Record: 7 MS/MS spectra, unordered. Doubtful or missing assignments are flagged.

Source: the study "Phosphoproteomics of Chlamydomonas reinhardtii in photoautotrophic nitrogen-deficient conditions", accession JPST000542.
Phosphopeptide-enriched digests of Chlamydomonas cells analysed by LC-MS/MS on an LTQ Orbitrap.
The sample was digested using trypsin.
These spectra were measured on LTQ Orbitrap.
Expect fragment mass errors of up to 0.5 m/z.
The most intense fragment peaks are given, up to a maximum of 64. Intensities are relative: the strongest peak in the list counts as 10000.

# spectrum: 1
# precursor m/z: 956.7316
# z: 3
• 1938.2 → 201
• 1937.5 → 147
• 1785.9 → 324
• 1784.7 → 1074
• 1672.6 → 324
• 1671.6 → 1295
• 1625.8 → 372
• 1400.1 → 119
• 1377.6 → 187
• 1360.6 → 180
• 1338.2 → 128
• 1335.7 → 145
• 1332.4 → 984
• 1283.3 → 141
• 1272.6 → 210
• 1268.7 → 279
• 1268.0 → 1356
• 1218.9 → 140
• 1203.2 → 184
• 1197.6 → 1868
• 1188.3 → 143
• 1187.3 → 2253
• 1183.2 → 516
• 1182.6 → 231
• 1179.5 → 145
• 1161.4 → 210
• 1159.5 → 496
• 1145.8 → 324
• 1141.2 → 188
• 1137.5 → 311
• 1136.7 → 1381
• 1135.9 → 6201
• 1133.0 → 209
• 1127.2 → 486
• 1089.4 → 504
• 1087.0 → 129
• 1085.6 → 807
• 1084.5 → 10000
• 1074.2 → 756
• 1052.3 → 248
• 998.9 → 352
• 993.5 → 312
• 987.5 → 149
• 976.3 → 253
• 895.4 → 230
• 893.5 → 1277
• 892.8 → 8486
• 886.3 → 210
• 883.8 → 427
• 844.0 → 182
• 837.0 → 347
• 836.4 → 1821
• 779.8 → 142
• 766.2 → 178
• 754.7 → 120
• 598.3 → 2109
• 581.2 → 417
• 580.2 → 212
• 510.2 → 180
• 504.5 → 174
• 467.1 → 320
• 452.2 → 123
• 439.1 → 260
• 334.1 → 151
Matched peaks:
| m/z | ion |
|---|---|
| 1084.5 | y10 |
| 892.8 | b15(2+) |
| 1135.9 | y20(2+) |
| 598.3 | b5 |
| 1197.6 | y11 |
| 836.4 | b14(2+) |
| 1268.0 | b23(2+) |
| 1671.6 | b14 |
| 1784.7 | b15 |
| 1332.4 | b24(2+) |
| 1085.6 | y10+i |
| 1183.2 | b21(2+) |
| 883.8 | b15-18(2+) |
| 1785.9 | b15+i |
| 1672.6 | b14+i |
| 1360.6 | y12 |
| 987.5 | y9 |
ID: EQNLIPADDS[Phospho]DDDYIPDPEAAGIEW
Conf.: 0.85
Other candidates: EQNLIPADDSDDDY[Phospho]IPDPEAAGIEW (0.05)
Too few site-determining ions to place the modification firmly.
Modified residues: phosphorylation on S10
Precursor error: +1.1 ppm

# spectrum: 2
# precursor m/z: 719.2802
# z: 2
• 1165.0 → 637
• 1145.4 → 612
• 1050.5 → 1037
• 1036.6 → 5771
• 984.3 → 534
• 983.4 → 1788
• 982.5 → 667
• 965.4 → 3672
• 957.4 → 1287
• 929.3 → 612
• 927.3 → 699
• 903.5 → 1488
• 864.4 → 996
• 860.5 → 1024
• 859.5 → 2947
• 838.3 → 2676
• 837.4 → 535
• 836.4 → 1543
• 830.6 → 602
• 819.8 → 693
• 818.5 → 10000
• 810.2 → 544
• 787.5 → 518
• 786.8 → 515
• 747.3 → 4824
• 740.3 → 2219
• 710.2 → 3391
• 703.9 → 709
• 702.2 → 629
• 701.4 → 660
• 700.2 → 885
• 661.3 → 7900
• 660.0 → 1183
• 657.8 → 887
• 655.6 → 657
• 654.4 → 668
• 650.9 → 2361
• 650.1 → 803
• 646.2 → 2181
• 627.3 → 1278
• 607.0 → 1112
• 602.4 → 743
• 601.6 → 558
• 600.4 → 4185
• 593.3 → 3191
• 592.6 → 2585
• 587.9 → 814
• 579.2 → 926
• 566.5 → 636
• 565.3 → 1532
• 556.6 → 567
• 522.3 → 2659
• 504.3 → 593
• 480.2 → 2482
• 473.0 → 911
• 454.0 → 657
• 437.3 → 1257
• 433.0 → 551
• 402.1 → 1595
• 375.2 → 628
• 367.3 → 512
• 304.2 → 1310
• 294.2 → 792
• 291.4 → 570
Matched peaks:
| m/z | ion |
|---|---|
| 818.5 | y6 |
| 1036.6 | y8 |
| 747.3 | y5 |
| 600.4 | y4 |
| 965.4 | y7 |
| 710.2 | prec-18(2+) |
| 593.3 | b6-98 |
| 838.3 | b7 |
| 522.3 | b5-98 |
| 592.6 | y9(2+) |
| 983.4 | b8-18 |
| 402.1 | b3 |
| 903.5 | b8-98 |
| 304.2 | b3-98 |
| 437.3 | y3 |
| 1050.5 | b9-98 |
| 602.4 | b5-18 |
| 375.2 | b4-98 |
| 984.3 | b8-18+i |
ID: S[Phospho]SFAFAFYM[Oxidation]DR
Conf.: 0.55
Other candidates: SS[Phospho]FAFAFYM[Oxidation]DR (0.45)
Too few site-determining ions to place the modification firmly.

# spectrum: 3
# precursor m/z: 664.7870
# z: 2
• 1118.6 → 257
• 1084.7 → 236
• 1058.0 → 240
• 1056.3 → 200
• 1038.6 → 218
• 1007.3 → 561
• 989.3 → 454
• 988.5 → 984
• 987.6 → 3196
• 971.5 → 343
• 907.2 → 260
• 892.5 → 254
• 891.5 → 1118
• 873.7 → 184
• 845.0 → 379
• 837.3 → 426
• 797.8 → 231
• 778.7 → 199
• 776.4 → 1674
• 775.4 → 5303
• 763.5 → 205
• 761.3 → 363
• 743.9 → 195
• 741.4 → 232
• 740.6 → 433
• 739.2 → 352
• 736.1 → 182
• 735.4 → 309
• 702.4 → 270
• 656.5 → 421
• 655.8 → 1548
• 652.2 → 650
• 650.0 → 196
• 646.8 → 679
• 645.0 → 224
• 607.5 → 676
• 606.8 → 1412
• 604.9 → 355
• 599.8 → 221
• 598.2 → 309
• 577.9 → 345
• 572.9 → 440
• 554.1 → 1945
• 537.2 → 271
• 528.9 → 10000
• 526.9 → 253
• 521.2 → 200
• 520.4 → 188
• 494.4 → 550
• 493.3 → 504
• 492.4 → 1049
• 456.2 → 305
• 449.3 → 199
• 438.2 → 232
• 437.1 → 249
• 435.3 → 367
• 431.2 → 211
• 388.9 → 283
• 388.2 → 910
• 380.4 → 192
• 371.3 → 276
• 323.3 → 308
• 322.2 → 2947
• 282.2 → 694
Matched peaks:
| m/z | ion |
|---|---|
| 528.9 | y9-98(2+) |
| 775.4 | y6 |
| 987.6 | y8 |
| 322.2 | y2 |
| 554.1 | b5 |
| 776.4 | y6+i |
| 655.8 | prec-18(2+) |
| 492.4 | y4 |
| 988.5 | y8+i |
| 388.2 | y6(2+) |
| 1007.3 | b9 |
| 494.4 | y8(2+) |
| 837.3 | b7 |
| 435.3 | y3 |
| 739.2 | b7-98 |
| 456.2 | b5-98 |
ID: SSS[Phospho]PDPWGIFR
Conf.: 0.95
Modified residues: phosphorylation on S3
Precursor error: -0.3 ppm

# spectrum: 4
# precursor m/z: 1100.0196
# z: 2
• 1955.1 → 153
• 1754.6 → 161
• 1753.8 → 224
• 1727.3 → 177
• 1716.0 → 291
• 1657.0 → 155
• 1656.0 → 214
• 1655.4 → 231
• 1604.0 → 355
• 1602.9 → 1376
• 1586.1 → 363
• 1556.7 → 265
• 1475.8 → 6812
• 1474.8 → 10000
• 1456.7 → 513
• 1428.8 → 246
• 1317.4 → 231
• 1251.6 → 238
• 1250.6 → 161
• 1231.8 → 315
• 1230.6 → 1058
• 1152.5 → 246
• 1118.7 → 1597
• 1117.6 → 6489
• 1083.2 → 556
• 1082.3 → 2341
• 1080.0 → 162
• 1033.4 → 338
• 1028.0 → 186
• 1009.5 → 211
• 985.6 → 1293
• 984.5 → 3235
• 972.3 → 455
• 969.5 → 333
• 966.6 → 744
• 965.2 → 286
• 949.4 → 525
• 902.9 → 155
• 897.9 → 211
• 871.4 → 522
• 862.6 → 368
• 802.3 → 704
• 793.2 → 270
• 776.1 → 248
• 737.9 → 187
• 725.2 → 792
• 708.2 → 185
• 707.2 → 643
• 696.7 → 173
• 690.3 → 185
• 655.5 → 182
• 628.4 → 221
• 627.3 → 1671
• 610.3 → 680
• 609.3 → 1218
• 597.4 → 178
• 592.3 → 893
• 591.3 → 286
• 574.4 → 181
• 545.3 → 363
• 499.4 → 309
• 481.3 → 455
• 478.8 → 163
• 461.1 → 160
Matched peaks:
| m/z | ion |
|---|---|
| 1474.8 | y14 |
| 1475.8 | y14+i |
| 1117.6 | y11 |
| 984.5 | b10-98 |
| 1082.3 | b10 |
| 627.3 | b7-98 |
| 1118.7 | y11+i |
| 1602.9 | y15 |
| 985.6 | b10-98+i |
| 1230.6 | y12 |
| 725.2 | b7 |
| 707.2 | b7-18 |
| 1083.2 | b10+i |
| 949.4 | y9 |
| 871.4 | b9-98 |
| 1456.7 | y14-18 |
| 972.3 | y19-98(2+) |
| 862.6 | y8 |
| 545.3 | y5 |
| 1604.0 | y15+i |
| 969.5 | b9 |
| 1231.8 | y12+i |
| 499.4 | b6-98 |
| 1716.0 | y16 |
| 1556.7 | b16-98 |
| 1152.5 | b12-98 |
| 1753.8 | b17 |
| 628.4 | b7-98+i |
| 1656.0 | b17-98 |
| 1250.6 | b12 |
| 1657.0 | b17-98+i |
ID: TGSS[Phospho]ALQPFLPASSTEVAEAR
Conf.: 0.35
Other candidates: TGS[Phospho]SALQPFLPASSTEVAEAR (0.30); T[Phospho]GSSALQPFLPASSTEVAEAR (0.30)
Too few site-determining ions to place the modification firmly.

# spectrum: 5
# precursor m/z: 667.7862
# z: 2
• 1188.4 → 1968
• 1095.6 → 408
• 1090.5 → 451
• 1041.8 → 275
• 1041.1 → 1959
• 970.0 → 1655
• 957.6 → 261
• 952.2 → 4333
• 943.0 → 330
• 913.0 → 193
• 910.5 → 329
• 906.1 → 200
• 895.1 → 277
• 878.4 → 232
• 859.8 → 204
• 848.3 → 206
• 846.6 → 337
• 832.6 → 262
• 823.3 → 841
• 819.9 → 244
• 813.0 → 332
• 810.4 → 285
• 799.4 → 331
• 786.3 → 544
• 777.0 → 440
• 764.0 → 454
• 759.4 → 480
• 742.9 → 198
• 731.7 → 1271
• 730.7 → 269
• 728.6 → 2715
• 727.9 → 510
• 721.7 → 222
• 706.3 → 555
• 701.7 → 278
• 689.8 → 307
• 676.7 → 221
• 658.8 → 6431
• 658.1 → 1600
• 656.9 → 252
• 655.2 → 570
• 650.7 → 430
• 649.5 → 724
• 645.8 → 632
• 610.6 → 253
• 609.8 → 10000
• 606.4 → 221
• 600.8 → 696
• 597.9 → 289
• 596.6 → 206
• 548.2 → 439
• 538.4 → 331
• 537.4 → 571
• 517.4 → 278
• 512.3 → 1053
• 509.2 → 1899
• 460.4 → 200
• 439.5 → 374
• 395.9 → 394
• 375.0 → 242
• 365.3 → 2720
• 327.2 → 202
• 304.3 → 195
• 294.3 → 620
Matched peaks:
| m/z | ion |
|---|---|
| 658.8 | prec-18(2+) |
| 952.2 | b8-18 |
| 365.3 | y3 |
| 728.6 | y6 |
| 1188.4 | b10 |
| 1041.1 | b9 |
| 509.2 | b5-98 |
| 512.3 | y4 |
| 823.3 | b7 |
| 294.3 | y2 |
| 1090.5 | b10-98 |
| 1095.6 | y9 |
| 395.9 | b4-98 |
| 910.5 | y8-98 |
| 327.2 | b3 |
ID: [Gln->pyro-Glu]-QQSS[Phospho]IDTFAFK
Conf.: 0.90
Other candidates: [Gln->pyro-Glu]-QQS[Phospho]SIDTFAFK (0.05)
Too few site-determining ions to place the modification firmly.
Modified residues: cyclisation to pyroglutamate on the N-terminus and phosphorylation on S4
Precursor error: -1.0 ppm

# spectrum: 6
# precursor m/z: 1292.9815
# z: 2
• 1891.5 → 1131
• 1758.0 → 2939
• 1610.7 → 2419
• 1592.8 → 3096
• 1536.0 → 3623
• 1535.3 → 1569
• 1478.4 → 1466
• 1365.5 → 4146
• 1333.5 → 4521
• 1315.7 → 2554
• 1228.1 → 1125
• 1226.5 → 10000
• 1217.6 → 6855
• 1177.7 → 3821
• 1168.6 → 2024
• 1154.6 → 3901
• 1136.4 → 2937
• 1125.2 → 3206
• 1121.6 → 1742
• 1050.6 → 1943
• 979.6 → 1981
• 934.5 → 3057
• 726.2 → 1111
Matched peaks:
| m/z | ion |
|---|---|
| 1333.5 | b16 |
| 1365.5 | y12 |
| 1154.6 | y11-98 |
| 1592.8 | b19-18 |
| 1315.7 | b16-18 |
| 1610.7 | b19 |
| 979.6 | b12 |
| 1050.6 | b13 |
| 1535.3 | y14 |
| 1478.4 | y13 |
ID: S[Phospho]PSGGSAAGGGLAGLLGGYGS[Phospho]DEEDED
Conf.: 0.30
Other candidates: SPSGGS[Phospho]AAGGGLAGLLGGYGS[Phospho]DEEDED (0.15); SPS[Phospho]GGSAAGGGLAGLLGGYGS[Phospho]DEEDED (0.10)
Too few site-determining ions to place the modification firmly.

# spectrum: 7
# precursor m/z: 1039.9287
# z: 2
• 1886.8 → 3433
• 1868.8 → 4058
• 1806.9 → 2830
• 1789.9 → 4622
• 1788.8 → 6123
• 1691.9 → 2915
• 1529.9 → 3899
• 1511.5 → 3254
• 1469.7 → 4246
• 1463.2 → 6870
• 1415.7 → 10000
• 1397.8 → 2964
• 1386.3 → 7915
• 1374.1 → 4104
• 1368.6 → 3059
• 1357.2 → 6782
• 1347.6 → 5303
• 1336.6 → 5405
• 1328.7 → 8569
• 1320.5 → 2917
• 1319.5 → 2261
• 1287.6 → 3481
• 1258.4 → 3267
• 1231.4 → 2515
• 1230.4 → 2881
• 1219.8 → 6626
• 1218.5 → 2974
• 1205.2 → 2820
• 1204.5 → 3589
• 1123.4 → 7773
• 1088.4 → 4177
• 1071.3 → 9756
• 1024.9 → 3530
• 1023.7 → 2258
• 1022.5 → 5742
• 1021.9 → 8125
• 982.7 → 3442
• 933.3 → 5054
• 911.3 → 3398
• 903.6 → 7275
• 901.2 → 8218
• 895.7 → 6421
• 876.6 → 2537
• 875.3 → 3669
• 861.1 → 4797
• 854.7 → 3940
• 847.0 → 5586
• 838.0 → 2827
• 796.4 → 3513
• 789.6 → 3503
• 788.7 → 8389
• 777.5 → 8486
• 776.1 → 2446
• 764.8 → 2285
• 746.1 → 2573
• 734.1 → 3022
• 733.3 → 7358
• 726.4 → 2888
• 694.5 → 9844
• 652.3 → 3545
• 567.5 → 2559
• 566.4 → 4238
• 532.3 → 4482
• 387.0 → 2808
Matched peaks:
| m/z | ion |
|---|---|
| 1415.7 | b13-98 |
| 694.5 | b6 |
| 777.5 | y7-98 |
| 733.3 | y5 |
| 903.6 | y15(2+) |
| 1022.5 | y8 |
| 847.0 | y14(2+) |
| 861.1 | b7 |
| 532.3 | b4-18 |
| 566.4 | y4 |
| 854.7 | y15-98(2+) |
| 1529.9 | y13 |
| 875.3 | y7 |
| 1204.5 | b10 |
| 1287.6 | y11-98 |
| 1886.8 | b16-18 |
| 1218.5 | y10 |
| 1806.9 | b16-98 |
| 838.0 | y14-18(2+) |
| 387.0 | b3 |
| 1023.7 | y8+i |
ID: SWLYGSS[Phospho]PVM[Oxidation]AAS[Phospho]PFFR
Conf.: 0.90
Other candidates: SWLYGS[Phospho]SPVM[Oxidation]AAS[Phospho]PFFR (0.10)
Too few site-determining ions to place the modification firmly.
Modified residues: phosphorylation on S7, oxidation on M10 and phosphorylation on S13
Precursor error: +0.9 ppm